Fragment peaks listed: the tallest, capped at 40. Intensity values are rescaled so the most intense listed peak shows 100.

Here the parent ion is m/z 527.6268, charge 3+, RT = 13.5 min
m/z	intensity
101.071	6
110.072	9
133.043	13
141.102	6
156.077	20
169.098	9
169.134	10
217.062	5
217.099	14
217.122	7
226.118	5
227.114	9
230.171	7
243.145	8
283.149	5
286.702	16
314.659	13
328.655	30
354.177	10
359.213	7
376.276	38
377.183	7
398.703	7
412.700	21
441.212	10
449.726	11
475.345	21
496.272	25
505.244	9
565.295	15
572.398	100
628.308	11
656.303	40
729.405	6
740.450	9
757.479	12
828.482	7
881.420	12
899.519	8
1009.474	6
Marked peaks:
376.28  y1 +K[+229.1629]
475.35  y2 +V
572.40  y3 +P
286.70  y3^2
757.48  y5 +GQ
359.21  b1 +[+229.1629]-E
496.27  b2 +H
656.30  b3 +C[+57.0215]
328.66  b3^2
377.18  b4^2 +P
412.70  b5^2 +A
881.42  b6 +G
441.21  b6^2
1009.47  b7 +Q
505.24  b7^2
740.45  y5-NH3
628.31  a3
141.10  internal PA-CO
169.10  internal PA
226.12  internal QP
354.18  internal PAGQ
101.07  imm. Q
110.07  imm. H
133.04  imm. C(cam)
230.17  intact tag
Plausible peptides:
1) [+229.1629]-EHC[+57.0215]PAGQPVK[+229.1629] - confident
Mods: a TMT 6/10/11-plex tag on the N-terminus, carbamidomethylation on C3 and a TMT 6/10/11-plex tag on K10 | Molecular formula: C63[13C]8H115N17[15N]2O19S | Calculated mass: 1579.8546 Da | Matched intensity: 75% | Taxon: Rattus norvegicus | Precursor neutral mass: 1579.859 Da | Residues the ladder does not order: none

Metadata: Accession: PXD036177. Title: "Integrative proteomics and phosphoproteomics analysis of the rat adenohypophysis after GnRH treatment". Organism: Rattus norvegicus. Conditions of this sample: material: adenohypophysis; multiplexed conditions: negative control and GnRH (gonadorelin) treated. The digesting enzyme was trypsin. Fragmentation by HCD; spectra measured on Q Exactive HF.